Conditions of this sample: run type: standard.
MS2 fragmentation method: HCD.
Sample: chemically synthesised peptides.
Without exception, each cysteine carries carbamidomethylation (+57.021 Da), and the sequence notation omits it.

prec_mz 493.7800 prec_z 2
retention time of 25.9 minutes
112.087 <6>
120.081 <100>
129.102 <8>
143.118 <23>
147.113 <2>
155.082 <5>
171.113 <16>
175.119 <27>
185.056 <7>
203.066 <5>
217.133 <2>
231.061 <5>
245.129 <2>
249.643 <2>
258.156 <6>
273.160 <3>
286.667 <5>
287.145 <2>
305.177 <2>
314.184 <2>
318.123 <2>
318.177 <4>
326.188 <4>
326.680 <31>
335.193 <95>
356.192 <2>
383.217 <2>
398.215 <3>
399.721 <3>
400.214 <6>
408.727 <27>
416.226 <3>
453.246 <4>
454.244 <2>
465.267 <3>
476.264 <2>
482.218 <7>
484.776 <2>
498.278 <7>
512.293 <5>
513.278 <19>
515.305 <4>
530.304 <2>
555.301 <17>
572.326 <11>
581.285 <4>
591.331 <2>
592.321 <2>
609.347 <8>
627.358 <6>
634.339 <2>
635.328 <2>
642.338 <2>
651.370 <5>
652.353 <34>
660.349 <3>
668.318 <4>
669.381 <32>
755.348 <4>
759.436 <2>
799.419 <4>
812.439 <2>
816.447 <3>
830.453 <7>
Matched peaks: 120.081 (immonium F) | 335.193 (y6++) | 652.353 (y6-NH3) | 669.381 (y6) | 326.680 (y6-NH3++) | 175.119 (y1) | 408.727 (y7++) | 143.118 (a2) | 555.301 (y5-NH3) | 171.113 (b2) | 572.326 (y5) | 498.278 (y4-NH3) | 400.214 (y7-NH3++) | 112.087 (immonium R-NH3) | 258.156 (y4++) | 651.370 (y6-H2O) | 286.667 (y5++) | 155.082 (int. PG) | 515.305 (y4) | 326.188 (y6-H2O++) | 799.419 (y7-NH3) | 399.721 (y7-H2O++) | 465.267 (y8++) | 398.215 (b8-NH3++) | 816.447 (y7) | 484.776 (p-H2O++) | 217.133 (int. FP-CO) | 249.643 (y4-NH3++) | 245.129 (int. FP) | 454.244 (b5-H2O) | 812.439 (b8)
First choice: GLFPGPSRR
Confidence: 99%
Other contenders: nothing close
Formula: C44H71N15O11; Error: -0.3 ppm; Explained intensity: 78%; Bonds covered: 6 of 8; Measured neutral mass: 985.545 Da